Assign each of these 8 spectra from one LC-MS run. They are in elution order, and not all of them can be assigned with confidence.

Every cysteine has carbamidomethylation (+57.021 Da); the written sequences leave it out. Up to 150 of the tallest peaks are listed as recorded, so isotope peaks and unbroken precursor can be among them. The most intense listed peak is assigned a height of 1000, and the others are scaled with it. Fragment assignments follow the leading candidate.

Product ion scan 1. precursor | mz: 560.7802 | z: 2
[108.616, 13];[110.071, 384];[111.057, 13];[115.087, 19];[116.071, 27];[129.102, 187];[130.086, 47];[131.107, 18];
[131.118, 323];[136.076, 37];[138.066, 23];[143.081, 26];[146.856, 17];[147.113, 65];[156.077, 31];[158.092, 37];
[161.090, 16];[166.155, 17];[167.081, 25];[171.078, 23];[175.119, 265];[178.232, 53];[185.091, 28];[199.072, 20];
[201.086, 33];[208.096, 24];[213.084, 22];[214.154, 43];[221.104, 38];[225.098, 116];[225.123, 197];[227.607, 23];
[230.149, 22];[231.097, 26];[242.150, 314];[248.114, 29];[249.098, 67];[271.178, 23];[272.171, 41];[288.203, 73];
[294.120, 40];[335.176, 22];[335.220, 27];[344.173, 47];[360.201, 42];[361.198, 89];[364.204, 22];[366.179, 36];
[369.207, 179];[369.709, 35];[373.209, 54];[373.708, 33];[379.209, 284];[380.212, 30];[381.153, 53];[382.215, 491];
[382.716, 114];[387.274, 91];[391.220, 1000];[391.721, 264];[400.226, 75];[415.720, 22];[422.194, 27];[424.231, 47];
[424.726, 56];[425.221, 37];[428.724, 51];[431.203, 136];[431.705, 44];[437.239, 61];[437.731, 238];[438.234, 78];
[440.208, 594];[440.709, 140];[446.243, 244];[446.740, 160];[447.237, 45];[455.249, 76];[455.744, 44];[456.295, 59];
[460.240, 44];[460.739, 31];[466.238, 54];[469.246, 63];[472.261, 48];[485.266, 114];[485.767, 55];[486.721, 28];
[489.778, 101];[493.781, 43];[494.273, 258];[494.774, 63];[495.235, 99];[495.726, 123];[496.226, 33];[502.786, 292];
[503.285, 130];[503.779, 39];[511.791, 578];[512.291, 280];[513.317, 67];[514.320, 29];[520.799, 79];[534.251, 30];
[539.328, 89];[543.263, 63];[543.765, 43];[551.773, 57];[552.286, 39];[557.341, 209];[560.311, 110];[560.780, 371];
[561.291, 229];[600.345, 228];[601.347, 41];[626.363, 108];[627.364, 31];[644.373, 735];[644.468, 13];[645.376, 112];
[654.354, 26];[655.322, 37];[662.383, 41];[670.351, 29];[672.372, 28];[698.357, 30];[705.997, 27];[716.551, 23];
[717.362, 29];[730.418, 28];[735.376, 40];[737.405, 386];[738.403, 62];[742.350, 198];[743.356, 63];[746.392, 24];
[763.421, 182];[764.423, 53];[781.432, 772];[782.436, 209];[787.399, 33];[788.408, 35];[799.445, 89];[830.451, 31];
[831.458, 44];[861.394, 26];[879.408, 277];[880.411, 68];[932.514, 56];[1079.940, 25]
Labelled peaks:
mz,ion
175.119,y1 +R
288.203,y2 +L
387.274,y3 +V
655.322,y5 +TS(ph)
742.350,y6 +S
879.408,y7 +H
440.208,y7++
242.150,b2 +LQ
379.209,b3 +H
466.238,b4 +S
158.092,y1-NH3
271.178,y2-NH3
456.295,y4-H3PO4
557.341,y5-H3PO4
644.373,y6-H3PO4
781.432,y7-H3PO4
861.394,y7-H2O
391.220,y7-H3PO4++
431.203,y7-H2O++
455.249,y8-H3PO4++
495.235,y8-H2O++
495.726,y8-NH3++
225.123,b2-NH3
361.198,b3-H2O
735.376,b7-H3PO4
214.154,a2
511.791,parent-H3PO4++
551.773,parent-H2O++
560.780,parent++
225.098,internal HS
110.071,imm. H
380.212,b3 isotope
391.721,y7-H3PO4++ isotope
431.705,y7-H2O++ isotope
440.709,y7++ isotope
496.226,y8-NH3++ isotope
512.291,parent-H3PO4++ isotope
645.376,y6-H3PO4 isotope
743.356,y6 isotope
782.436,y7-H3PO4 isotope
880.411,y7 isotope
Putative peptide: LQHSTS(ph)VLR, highly likely or LQHST(ph)SVLR, less likely
Same sequence; the site is what is uncertain.
Precursor mass error: +1.8 ppm
From protein: IQ motif and SEC7 domain-containing protein 1 (Iqsec1, Q8R0S2)
Organism: Mus musculus
Observed mass: 1119.546 Da

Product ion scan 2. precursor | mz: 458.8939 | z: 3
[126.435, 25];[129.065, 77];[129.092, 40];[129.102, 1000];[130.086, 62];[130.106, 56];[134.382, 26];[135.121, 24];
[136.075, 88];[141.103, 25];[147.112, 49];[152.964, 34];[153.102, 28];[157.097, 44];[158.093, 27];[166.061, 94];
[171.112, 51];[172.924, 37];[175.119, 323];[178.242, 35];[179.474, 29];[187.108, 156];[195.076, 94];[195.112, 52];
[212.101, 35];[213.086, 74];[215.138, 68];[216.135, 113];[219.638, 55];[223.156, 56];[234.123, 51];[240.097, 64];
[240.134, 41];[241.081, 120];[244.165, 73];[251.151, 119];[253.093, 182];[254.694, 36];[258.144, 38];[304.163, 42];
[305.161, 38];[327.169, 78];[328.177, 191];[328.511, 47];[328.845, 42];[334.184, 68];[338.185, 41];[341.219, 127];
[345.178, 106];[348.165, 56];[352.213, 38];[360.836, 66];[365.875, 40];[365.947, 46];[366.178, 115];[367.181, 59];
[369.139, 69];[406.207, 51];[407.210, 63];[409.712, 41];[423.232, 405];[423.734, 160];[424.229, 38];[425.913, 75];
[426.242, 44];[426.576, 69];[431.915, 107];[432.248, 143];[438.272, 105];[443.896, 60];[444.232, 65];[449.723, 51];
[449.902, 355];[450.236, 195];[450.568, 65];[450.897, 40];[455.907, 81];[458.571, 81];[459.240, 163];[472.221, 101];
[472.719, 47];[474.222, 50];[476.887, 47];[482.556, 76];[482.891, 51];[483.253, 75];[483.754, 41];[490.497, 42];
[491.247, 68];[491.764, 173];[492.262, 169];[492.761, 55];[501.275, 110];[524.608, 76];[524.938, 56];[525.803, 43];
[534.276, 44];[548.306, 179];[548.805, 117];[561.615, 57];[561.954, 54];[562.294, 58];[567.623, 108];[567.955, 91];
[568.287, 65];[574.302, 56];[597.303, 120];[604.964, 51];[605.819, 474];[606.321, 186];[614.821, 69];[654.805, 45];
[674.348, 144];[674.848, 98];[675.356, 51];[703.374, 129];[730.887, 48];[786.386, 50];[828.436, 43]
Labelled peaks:
mz,ion
147.112,y1 +K
244.165,y2 +P
341.219,y3 +P
171.112,y3++
438.272,y4 +P
219.638,y4++
129.102,y1-H2O
130.086,y1-NH3
597.303,b7-H3PO4
426.242,parent-H3PO4+++
130.106,y1-H2O isotope
Putative peptide: KGTSPGS(ph)ELPPPK, about even or KGTS(ph)PGSELPPPK, about even or KGT(ph)SPGSELPPPK, less likely
Same sequence; the site is what is uncertain.
From protein: Protein PRRC2A (Prrc2a, Q7TSC1)
Organism: Mus musculus
Observed mass: 1373.660 Da

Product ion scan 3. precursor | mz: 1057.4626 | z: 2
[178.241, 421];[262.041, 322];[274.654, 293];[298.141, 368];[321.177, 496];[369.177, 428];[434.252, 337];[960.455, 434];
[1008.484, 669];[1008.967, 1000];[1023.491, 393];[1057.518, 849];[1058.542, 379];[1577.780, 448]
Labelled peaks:
mz,ion
321.177,y3 +SSK
434.252,y4 +L
298.141,b3 +APE
369.177,b4 +A
1023.491,b11-H2O
1008.484,parent-H3PO4++
Putative peptide: APEAAVSDDGKS(ph)DDELLSSK, less likely or APEAAVS(ph)DDGKSDDELLSSK, less likely
Same sequence; the site is what is uncertain.
Observed mass: 2112.911 Da

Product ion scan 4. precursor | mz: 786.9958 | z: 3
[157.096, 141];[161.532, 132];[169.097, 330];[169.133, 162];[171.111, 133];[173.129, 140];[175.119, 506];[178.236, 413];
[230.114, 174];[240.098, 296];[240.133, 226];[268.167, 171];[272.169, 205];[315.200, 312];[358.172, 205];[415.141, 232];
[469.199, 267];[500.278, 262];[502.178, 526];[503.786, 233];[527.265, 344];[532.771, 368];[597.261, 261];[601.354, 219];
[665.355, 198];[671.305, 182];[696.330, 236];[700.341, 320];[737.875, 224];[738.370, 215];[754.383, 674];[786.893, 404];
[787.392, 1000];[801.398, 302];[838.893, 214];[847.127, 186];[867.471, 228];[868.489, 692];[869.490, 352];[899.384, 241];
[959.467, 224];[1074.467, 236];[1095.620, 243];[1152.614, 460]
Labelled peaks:
mz,ion
175.119,y1 +R
500.278,y4 +PVE
240.098,b2 +(pyro)-QQ
469.199,b4 +TQ
597.261,b5 +Q
696.330,b6 +V
700.341,y6-H3PO4
801.398,y7-H3PO4
959.467,y9-H3PO4
358.172,internal QTQ
Putative peptide: (pyro)-QQTQQVQS(ph)PVDSATMS(ph)PVER, highly likely or (pyro)-QQTQQVQSPVDS(ph)ATMS(ph)PVER, less likely
Same sequence; the site is what is uncertain.
Precursor mass error: +2.3 ppm
From protein: RAS protein activator like 2 (Rasal2, E9PW37)
Organism: Mus musculus
Observed mass: 2357.966 Da

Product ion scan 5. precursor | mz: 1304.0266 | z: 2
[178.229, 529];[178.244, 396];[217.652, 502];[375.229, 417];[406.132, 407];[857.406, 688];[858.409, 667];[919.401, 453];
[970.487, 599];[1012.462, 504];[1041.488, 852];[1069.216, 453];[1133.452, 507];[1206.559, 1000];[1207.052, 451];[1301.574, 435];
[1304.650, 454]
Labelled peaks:
mz,ion
375.229,y3 +LDK
857.406,b9
970.487,b10 +L
1301.574,b13 +SED
1041.488,y9-H3PO4
858.409,b9 isotope
Putative peptide: GDAAGDKLELSEDS(ph)PNS(ph)EQELDK, about even
Observed mass: 2606.039 Da

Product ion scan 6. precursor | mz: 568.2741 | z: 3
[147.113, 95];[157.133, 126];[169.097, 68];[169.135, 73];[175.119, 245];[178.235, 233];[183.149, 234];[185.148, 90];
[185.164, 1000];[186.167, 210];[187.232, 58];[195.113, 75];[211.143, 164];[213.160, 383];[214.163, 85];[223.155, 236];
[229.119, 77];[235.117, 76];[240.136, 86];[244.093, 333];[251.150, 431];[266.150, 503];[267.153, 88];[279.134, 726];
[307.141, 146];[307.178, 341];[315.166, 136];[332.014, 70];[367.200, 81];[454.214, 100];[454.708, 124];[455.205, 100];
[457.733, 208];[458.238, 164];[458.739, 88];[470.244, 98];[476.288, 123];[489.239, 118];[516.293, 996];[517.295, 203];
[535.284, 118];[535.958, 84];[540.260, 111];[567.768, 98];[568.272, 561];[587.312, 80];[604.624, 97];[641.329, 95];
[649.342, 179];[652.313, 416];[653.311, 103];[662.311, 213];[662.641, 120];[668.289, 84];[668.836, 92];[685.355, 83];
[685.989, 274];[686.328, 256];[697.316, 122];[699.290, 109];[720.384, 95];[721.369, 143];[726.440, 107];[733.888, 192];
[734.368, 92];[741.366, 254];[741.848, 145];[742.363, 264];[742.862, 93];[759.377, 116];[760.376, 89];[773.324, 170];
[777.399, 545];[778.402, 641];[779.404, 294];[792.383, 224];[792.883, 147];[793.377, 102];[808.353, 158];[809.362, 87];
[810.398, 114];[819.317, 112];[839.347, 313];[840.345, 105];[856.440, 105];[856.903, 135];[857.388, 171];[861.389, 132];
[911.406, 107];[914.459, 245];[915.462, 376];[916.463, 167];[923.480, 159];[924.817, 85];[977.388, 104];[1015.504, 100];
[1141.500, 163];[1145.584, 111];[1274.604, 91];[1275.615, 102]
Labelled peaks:
mz,ion
147.113,y1 +K
307.141,y2 +C
454.214,y3 +F
652.313,y5 +PT
819.317,y6 +S(ph)
977.388,y8 +AS
251.150,b2 +HI
516.293,b5 +PPA
307.178,b6++ +P
726.440,b7 +L
223.155,a2
568.272,parent+++
266.150,internal PPA
476.288,internal PPAPL
267.153,internal PPA isotope
517.295,b5 isotope
653.311,y5 isotope
Putative peptide: HIPPAPLASS(ph)PTFCK, highly likely or HIPPAPLAS(ph)SPTFCK, less likely
Same sequence; the site is what is uncertain.
Precursor mass error: +3.2 ppm
From protein: Voltage-gated potassium channel KCNC2 (Kcnc2, Q14B80)
Organism: Mus musculus
Observed mass: 1701.800 Da
Likely co-fragmented peptide: VLAGDVETHAEMVHGAFQAQR [z=4] - y1 175.119, b2 213.160, y5 649.342, y6 720.384, y7 777.399, y8 914.459

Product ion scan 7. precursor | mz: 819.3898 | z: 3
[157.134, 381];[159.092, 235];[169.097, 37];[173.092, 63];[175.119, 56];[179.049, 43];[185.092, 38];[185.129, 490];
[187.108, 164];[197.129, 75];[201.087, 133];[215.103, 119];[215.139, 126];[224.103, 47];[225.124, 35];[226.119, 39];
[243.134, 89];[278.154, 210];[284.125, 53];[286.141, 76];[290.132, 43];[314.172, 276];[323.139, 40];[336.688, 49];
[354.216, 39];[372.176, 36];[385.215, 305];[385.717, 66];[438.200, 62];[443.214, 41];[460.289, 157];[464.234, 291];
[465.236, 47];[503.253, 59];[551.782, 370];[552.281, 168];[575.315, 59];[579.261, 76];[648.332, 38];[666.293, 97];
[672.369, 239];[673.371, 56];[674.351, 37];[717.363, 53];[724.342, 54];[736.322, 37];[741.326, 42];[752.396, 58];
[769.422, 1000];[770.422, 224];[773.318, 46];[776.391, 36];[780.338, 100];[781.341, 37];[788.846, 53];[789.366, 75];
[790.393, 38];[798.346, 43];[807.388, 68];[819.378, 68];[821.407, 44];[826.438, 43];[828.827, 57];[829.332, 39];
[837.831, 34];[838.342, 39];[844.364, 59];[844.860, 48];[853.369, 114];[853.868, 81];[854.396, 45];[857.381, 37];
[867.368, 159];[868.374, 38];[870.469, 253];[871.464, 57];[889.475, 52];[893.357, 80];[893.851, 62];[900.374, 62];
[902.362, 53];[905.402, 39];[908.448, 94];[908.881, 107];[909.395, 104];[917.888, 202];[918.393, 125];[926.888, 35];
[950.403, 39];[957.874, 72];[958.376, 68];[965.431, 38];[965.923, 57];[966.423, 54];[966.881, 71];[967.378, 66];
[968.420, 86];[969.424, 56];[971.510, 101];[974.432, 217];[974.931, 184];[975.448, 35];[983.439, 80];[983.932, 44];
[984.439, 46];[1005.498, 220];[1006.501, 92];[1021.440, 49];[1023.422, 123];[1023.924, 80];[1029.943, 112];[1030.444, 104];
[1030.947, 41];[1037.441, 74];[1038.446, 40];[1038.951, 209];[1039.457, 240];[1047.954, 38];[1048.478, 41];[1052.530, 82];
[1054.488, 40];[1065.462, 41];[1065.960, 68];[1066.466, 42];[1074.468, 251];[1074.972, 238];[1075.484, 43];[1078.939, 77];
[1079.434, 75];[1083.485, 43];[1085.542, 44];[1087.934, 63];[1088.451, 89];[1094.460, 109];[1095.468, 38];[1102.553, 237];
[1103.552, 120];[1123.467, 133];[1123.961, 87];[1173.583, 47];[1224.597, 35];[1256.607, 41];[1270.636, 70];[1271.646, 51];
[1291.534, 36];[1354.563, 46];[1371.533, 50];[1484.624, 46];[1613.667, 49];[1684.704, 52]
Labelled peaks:
mz,ion
175.119,y1 +R
674.351,y5
821.407,y6 +F
908.448,y7 +S
1005.498,y8 +P
503.253,y8++
1102.553,y9 +P
551.782,y9++
1173.583,y10 +A
1270.636,y11 +P
284.125,b3 +GPE
1085.542,y9-NH3
807.388,b8-H2O
1256.607,b13-H3PO4
552.281,y9++ isotope
1006.501,y8 isotope
1103.552,y9 isotope
1271.646,y11 isotope
Putative peptide: GPESPQKTPPS(ph)PAPPSFEEQLR, about even or GPESPQKT(ph)PPSPAPPSFEEQLR, less likely or GPES(ph)PQKTPPSPAPPSFEEQLR, less likely
Same sequence; the site is what is uncertain.
From protein: Ankyrin repeat domain-containing protein 13D (Ankrd13d, Q6PD24)
Organism: Mus musculus
Observed mass: 2455.148 Da

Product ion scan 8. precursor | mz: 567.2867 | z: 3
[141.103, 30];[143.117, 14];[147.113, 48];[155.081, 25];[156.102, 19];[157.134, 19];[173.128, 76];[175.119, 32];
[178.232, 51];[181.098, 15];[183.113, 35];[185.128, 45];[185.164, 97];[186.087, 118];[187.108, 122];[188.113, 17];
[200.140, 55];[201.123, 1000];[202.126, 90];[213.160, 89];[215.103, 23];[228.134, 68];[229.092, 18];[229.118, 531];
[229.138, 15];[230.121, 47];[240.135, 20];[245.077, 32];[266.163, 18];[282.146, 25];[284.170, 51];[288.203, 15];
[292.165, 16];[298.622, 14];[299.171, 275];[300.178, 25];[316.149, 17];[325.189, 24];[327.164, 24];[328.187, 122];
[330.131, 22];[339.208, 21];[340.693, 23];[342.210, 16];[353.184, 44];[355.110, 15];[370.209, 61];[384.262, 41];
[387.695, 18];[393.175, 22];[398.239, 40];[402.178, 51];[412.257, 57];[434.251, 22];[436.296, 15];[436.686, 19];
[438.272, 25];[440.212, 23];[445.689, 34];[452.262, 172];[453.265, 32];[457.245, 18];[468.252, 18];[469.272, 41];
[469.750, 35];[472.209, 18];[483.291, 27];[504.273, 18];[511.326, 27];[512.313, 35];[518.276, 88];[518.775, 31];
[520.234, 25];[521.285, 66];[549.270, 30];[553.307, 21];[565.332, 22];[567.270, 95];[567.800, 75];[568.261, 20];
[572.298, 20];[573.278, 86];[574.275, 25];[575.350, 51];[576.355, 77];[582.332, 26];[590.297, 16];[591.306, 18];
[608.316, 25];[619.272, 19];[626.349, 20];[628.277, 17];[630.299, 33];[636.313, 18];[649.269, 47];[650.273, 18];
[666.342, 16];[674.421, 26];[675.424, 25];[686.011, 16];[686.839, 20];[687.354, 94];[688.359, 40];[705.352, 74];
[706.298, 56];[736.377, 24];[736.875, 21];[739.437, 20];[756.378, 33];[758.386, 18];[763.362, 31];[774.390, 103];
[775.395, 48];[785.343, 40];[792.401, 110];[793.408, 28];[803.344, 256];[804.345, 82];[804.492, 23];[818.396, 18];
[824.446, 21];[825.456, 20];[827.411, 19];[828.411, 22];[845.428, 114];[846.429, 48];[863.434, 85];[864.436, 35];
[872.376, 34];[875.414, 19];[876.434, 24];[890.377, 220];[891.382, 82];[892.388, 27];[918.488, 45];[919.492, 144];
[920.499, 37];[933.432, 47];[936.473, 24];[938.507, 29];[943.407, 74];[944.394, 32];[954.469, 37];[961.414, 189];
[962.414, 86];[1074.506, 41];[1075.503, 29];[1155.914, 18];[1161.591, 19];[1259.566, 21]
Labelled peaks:
mz,ion
147.113,y1 +K
284.170,y2 +H
452.262,y4 +PA
619.272,y5 +S(ph)
706.298,y6 +S
803.344,y7 +P
402.178,y7++
890.377,y8 +S
445.689,y8++
961.414,y9 +A
1074.506,y10 +L
1259.566,y12 +AN
630.299,y12++
686.839,y13++ +L
736.377,y14++ +V
229.118,b2 +DL
328.187,b3 +V
512.313,b5 +LA
626.349,b6 +N
739.437,b7 +L
266.163,y2-H2O
434.251,y4-H2O
521.285,y5-H3PO4
608.316,y6-H3PO4
785.343,y7-H2O
353.184,y7-H3PO4++
393.175,y7-H2O++
792.401,y8-H3PO4
872.376,y8-H2O
436.686,y8-H2O++
863.434,y9-H3PO4
943.407,y9-H2O
944.394,y9-NH3
472.209,y9-H2O++
1161.591,y12-H3PO4
201.123,a2
157.134,internal LA-CO
185.128,internal LA
185.164,internal LV-CO
186.087,internal AN
200.140,internal NL-CO
213.160,internal LV
228.134,internal NL
299.171,internal LAN
370.209,internal ANLA
398.239,internal VLAN
412.257,internal LANL
202.126,a2 isotope
229.138,internal NL isotope
230.121,b2 isotope
300.178,internal LAN isotope
453.265,y4 isotope
736.875,y14++ isotope
793.408,y8-H3PO4 isotope
804.345,y7 isotope
864.436,y9-H3PO4 isotope
891.382,y8 isotope
892.388,y8 2nd isotope
962.414,y9 isotope
1075.503,y10 isotope
Putative peptide: DLVLANLASPSS(ph)PAHK, almost certain
Precursor mass error: +2.4 ppm
From protein: Telomeric repeat-binding factor 2 (Terf2, O35144)
Organism: Mus musculus
Observed mass: 1698.838 Da

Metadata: Taxonomy: Mus musculus. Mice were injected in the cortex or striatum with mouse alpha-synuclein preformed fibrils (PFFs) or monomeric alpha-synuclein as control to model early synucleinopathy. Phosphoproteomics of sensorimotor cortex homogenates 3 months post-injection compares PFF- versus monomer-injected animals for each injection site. The sample: strain: C57; material: sensorimotor cortex homogenate; treatment: alpha-synuclein preformed fibrils; time: 3 months post-injection; extract: phosphopeptide enrichment (PolyMAC). The sample was digested using trypsin. For these measurements the instrument was Orbitrap Fusion Lumos and fragmentation was done by HCD.